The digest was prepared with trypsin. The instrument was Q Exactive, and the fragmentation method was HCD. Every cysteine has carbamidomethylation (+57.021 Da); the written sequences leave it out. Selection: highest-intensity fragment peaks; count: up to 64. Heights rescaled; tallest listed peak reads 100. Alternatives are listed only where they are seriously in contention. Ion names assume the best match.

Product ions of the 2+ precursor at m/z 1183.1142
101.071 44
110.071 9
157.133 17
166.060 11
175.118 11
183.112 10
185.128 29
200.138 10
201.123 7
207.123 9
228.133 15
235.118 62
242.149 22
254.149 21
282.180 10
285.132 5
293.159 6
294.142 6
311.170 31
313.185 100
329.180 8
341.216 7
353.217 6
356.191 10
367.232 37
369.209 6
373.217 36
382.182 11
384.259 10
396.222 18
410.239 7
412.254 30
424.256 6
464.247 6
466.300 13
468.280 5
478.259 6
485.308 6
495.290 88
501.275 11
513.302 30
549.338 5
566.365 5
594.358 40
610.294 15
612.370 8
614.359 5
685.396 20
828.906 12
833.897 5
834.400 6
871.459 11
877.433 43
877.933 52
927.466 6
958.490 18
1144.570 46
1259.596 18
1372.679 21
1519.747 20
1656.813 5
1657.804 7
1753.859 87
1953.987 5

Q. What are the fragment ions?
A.
| m/z | ion |
|---|---|
| 175.118 | y1 +R |
| 373.217 | y3 +PT |
| 501.275 | y4 +Q |
| 614.359 | y5 +L |
| 685.396 | y6 +A |
| 871.459 | y8 +GE |
| 958.490 | y9 +S |
| 1144.570 | y10 +W |
| 1259.596 | y11 +D |
| 1372.679 | y12 +L |
| 1519.747 | y13 +F |
| 1656.813 | y14 +H |
| 828.906 | y14(2+) |
| 1753.859 | y15 +P |
| 877.433 | y15(2+) |
| 1953.987 | y17 +TV |
| 185.128 | b2 +AL |
| 313.185 | b3 +Q |
| 412.254 | b4 +V |
| 513.302 | b5 +T |
| 612.370 | b6 +V |
| 356.191 | y3-NH3 |
| 495.290 | b5-H2O |
| 594.358 | b6-H2O |
| 157.133 | a2 |
| 384.259 | a4 |
| 485.308 | a5 |
| 183.112 | int. VT-H2O |
| 200.138 | int. QV-CO |
| 201.123 | int. VT |
| 207.123 | int. PH-CO |
| 228.133 | int. QV |
| 235.118 | int. PH |
| 242.149 | int. LQ |
| 285.132 | int. HF |
| 311.170 | int. QVT-H2O |
| 329.180 | int. QVT |
| 341.216 | int. LQV |
| 410.239 | int. ALQP |
| 610.294 | int. PHFLD |
| 101.071 | Q immonium |
| 110.071 | H immonium |
| 877.933 | y15(2+) M+1 |
| 1657.804 | y14 M+1 |

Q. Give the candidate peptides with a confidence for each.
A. ALQVTVPHFLDWSGEALQPTR
Reliability: 99%

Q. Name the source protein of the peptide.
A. BPI fold-containing family B member 2 (BPIFB2, Q8N4F0, Homo sapiens), residues 48 to 68.

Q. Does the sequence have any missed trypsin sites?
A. Missed cleavages: none.